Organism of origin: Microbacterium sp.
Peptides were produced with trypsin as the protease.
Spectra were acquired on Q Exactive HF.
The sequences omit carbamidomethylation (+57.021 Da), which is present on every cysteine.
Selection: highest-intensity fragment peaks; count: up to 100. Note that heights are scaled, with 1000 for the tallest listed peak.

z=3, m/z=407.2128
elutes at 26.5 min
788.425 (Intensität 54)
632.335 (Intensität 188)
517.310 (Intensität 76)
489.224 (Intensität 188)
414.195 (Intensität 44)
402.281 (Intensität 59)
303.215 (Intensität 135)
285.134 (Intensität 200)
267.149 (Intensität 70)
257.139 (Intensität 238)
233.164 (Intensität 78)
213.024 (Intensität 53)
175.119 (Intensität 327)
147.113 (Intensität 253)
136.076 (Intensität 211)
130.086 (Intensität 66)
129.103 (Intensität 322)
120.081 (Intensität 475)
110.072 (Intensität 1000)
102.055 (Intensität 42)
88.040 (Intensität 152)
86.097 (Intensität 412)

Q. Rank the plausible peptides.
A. HFFGVDDVKR 99%

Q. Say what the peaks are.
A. imm(D) = 88.040, imm(H) = 110.072, imm(F) = 120.081, y1 = 175.119, a2 = 257.139, b2 = 285.134, y2 = 303.215, y3 = 402.281, b3-18 = 414.195, b4 = 489.224, y4 = 517.310, y5 = 632.335, y7 = 788.425

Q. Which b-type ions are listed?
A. b2 and b4.

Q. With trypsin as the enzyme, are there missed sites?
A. 1, on the C-terminal side of K9.

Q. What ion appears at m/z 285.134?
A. That's b2 at m/z 285.134, in other words the first 2 residues (HF), charge 1+.

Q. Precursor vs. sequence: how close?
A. That is an error of +1.6 ppm, since the calculated m/z is 407.2121.